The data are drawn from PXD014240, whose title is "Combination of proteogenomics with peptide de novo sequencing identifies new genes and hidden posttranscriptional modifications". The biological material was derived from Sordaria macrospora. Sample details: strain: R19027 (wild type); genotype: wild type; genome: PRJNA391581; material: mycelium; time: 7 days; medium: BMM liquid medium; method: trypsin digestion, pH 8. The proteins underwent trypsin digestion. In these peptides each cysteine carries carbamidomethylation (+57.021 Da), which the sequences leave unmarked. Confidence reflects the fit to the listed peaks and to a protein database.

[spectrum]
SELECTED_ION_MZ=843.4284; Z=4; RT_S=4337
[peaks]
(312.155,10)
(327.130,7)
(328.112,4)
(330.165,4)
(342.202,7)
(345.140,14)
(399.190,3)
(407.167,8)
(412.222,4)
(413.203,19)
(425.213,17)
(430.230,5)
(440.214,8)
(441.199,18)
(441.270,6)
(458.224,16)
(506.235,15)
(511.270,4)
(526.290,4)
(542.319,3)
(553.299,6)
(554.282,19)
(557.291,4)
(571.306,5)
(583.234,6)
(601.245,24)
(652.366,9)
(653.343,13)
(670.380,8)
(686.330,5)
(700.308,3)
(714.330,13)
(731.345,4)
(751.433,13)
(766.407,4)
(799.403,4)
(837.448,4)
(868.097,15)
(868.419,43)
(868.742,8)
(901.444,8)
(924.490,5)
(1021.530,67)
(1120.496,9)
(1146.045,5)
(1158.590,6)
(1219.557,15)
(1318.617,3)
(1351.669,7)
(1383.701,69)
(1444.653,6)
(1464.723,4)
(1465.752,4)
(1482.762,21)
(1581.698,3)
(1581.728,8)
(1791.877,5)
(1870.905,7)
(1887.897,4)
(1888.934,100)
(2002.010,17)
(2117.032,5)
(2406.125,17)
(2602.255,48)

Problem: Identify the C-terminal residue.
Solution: Arginine, symbol R.

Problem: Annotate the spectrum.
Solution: 425.21 -> y3 +YSR | 766.41 -> y6 +ILD | 837.45 -> y7 +A | 924.49 -> y8 +S | 1021.53 -> y9 +P | 511.27 -> y9++ | 1158.59 -> y10 +H | 1383.70 -> y13 +PGA | 799.40 -> y15++ +DV | 1791.88 -> y17 +GH | 2002.01 -> y19 +IP | 2117.03 -> y20 +D | 1146.05 -> y22++ +SS | 2406.13 -> y23 +D | 2602.26 -> y25 +PV | 868.10 -> y25+++ | 345.14 -> b3 +QTD | 458.22 -> b4 +I | 571.31 -> b5 +I | 670.38 -> b6 +V | 1482.76 -> b14 | 1888.93 -> b18 | 327.13 -> b3-H2O | 328.11 -> b3-NH3 | 440.21 -> b4-H2O | 441.20 -> b4-NH3 | 553.30 -> b5-H2O | 554.28 -> b5-NH3 | 652.37 -> b6-H2O | 653.34 -> b6-NH3 | 751.43 -> b7-H2O | 1351.67 -> b13-H2O | 1465.75 -> b14-NH3 | 1870.91 -> b18-H2O | 1464.72 -> b29-H2O++ | 430.23 -> a4 | 312.16 -> int PVD | 330.17 -> int TDI | 342.20 -> int DII | 399.19 -> int PVDS | 407.17 -> int PGHD | 413.20 -> int SDIP | 441.27 -> int DIIV | 506.24 -> int PGHDV | 601.25 -> int PVDSSD

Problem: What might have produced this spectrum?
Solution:
1. QTDIIVVPVDSSDIPGHDVPGAHPSAILDYSR: high

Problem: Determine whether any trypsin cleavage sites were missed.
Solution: Missed cleavages: none.

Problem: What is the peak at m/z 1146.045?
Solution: The m/z 1146.045 peak is y22++, meaning the last 22 residues (SSDIPGHDVPGAHPSAILDYSR), charge 2+.

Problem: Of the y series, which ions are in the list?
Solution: y3, y6, y7, y8, y9, y10, y13, y15, y17, y19, y20, y22, y23 and y25.